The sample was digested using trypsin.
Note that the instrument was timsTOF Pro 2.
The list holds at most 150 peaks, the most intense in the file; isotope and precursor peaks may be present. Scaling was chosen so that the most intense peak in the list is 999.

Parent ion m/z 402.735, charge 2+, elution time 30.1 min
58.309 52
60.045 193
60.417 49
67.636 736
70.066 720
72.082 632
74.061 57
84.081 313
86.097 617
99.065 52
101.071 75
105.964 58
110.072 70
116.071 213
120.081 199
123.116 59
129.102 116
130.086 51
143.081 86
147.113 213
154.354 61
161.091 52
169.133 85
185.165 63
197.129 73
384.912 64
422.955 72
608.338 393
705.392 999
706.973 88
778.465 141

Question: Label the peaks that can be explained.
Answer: 60.045 [imm. S] | 70.066 [imm. P] | 72.082 [imm. V] | 84.081 [imm. K-NH3] | 101.071 [imm. Q] | 120.081 [imm. F] | 129.102 [y1-H2O] | 130.086 [y1-NH3] | 147.113 [y1] | 169.133 [a2] | 197.129 [b2] | 608.338 [y5] | 705.392 [y6]

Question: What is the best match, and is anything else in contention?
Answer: VPSVQFK
Posterior probability: 85%

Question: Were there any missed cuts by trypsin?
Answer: None present.

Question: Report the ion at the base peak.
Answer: m/z 705.392, ion y6, the last 6 residues (PSVQFK), charge 1+.

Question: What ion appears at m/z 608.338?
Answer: m/z 608.338 corresponds to y5, i.e. the last 5 residues (SVQFK), charge 1+.

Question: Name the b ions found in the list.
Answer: b2.